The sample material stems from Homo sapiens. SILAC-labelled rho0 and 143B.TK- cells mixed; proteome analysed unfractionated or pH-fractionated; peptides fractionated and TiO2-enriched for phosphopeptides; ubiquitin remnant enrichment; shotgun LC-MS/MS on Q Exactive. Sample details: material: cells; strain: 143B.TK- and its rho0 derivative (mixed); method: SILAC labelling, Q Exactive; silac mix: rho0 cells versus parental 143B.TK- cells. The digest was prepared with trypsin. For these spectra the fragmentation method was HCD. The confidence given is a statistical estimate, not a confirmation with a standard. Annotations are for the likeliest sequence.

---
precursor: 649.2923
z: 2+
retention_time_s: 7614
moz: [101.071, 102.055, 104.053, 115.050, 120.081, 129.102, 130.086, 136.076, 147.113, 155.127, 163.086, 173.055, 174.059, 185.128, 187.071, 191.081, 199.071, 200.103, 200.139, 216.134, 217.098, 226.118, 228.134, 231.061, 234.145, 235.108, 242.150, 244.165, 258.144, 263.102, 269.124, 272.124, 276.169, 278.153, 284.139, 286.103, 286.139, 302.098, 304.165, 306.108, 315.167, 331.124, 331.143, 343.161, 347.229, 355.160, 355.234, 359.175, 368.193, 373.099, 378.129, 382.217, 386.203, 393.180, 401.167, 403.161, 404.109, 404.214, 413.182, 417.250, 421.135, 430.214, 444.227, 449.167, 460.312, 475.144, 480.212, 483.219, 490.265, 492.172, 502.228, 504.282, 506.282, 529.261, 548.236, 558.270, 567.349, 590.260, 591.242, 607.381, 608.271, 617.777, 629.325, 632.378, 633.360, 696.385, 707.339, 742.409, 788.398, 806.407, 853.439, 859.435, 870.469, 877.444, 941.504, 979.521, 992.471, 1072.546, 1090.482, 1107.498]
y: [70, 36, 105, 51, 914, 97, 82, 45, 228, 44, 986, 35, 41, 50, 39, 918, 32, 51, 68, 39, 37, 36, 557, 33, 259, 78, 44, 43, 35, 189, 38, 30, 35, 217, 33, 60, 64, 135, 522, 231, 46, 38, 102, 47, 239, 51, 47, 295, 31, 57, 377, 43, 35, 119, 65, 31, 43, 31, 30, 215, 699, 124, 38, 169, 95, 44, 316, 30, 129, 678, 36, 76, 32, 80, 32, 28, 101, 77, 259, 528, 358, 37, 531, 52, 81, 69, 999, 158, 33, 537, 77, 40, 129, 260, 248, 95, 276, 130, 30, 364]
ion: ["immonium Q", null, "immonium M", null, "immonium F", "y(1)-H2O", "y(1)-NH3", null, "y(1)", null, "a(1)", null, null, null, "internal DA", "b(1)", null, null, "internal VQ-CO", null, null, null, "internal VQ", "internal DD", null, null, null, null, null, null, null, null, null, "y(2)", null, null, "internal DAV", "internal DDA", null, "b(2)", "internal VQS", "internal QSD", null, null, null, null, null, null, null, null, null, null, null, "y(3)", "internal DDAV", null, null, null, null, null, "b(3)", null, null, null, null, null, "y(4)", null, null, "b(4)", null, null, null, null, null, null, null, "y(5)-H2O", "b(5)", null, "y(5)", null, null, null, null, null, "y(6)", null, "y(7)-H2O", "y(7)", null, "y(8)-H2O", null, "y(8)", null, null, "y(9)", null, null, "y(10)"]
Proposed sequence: (+43.01)-FDDAVVQSDMK
Certainty: 0.99
Modified residues: carbamylation on the N-terminus
Elemental formula: C54H84N14O21S
Monoisotopic mass: 1296.5656 Da
Matched intensity: 60%
Protein: Heat shock cognate 71 kDa protein (HSPA8, P11142)
Residues: 78-88
Organism: Homo sapiens